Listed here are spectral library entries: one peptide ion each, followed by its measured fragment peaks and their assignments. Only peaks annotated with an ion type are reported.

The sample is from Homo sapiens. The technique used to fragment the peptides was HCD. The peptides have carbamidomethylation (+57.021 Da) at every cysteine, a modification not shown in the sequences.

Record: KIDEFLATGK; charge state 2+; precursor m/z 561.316
120.082, 42 imm. F
129.103, 999 y1-H2O
130.087, 65 y1-NH3
147.113, 133 y1
186.124, 78 y2-H2O
204.135, 214 y2
214.193, 42 a2
224.177, 46 b2-H2O
225.161, 19 b2-NH3
242.187, 84 b2
245.078, 71 int(DE)
305.183, 312 y3
357.214, 70 b3
358.164, 22 int(IDE)
358.212, 46 y4-H2O
376.221, 189 y4
392.146, 118 int(DEF)
489.306, 87 y5
505.230, 100 int(IDEF)
552.313, 75 precursor-H2O++
552.804, 275 precursor-NH3++
636.373, 105 y6
746.413, 53 b6
765.416, 127 y7
817.453, 78 b7
862.434, 47 y8-H2O
880.443, 688 y8
993.529, 409 y9
Confidence in the match: confident

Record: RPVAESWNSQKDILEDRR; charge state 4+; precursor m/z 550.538
101.071, 57 imm. Q
102.055, 131 imm. E
112.087, 73 imm. R-NH3
157.109, 75 y1-H2O
159.092, 999 imm. W
166.114, 246 y2++
175.119, 298 y1
223.627, 180 y3++
246.124, 67 int(SW-CO)
254.161, 56 b2
274.119, 57 int(SW)
313.210, 58 y2-H2O
331.221, 297 y2
353.230, 111 b3
401.233, 221 y6++
424.267, 200 b4
458.747, 127 y7++
522.795, 135 y8++
525.315, 92 a5
553.310, 343 b5
578.313, 79 y9-NH3++
586.825, 75 y9++
612.348, 143 a6
621.334, 83 y10-H2O++
622.332, 194 b6-H2O
630.340, 320 y10++
640.342, 501 b6
671.348, 71 y5-NH3
678.850, 219 y11-NH3++
687.362, 291 y11++
798.428, 104 a7
826.422, 117 b7
940.465, 63 b8
Confidence in the match: confident

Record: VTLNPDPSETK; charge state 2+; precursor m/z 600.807
129.102, 87 y1-H2O
147.112, 39 y1
173.128, 179 a2
183.112, 223 b2-H2O
185.091, 34 int(PS)
187.143, 91 int(TL-CO)
200.138, 40 int(LN-CO)
201.123, 193 b2
213.086, 39 int(PD)
215.138, 67 int(TL)
228.133, 110 int(LN)
248.160, 140 y2
296.122, 44 int(PSE-H2O)
296.195, 185 b3-H2O
314.132, 57 int(PSE)
329.180, 59 int(TLN)
387.186, 116 y7++
397.171, 37 int(PDPS)
415.180, 42 int(PSET)
428.250, 39 b4
526.214, 40 int(PDPSE)
543.273, 81 y5-H2O
561.286, 999 y5
676.311, 56 y6
755.349, 38 y7-H2O
773.364, 555 y7
887.405, 113 y8
1000.493, 77 y9
1101.540, 31 y10
Confidence in the match: confident

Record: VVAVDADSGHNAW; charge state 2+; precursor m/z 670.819
110.073, 45 imm. H
143.119, 190 int(VA-CO)
171.114, 143 int(VA)
171.151, 999 a2
199.146, 929 b2
205.099, 80 y1
270.183, 750 b3
286.142, 105 int(AVD)
341.258, 102 a4
357.179, 44 int(AVDA)
369.253, 50 b4
385.212, 63 int(VAVD)
396.166, 45 int(SGHN)
527.240, 71 y4
584.258, 54 y5
786.321, 145 y7
857.360, 192 y8
954.379, 62 y9-H2O
955.365, 104 y9-NH3
972.388, 432 y9
1071.459, 199 y10
1124.483, 48 y11-H2O
1125.476, 96 y11-NH3
1136.540, 48 b12
1142.495, 453 y11
Confidence in the match: confident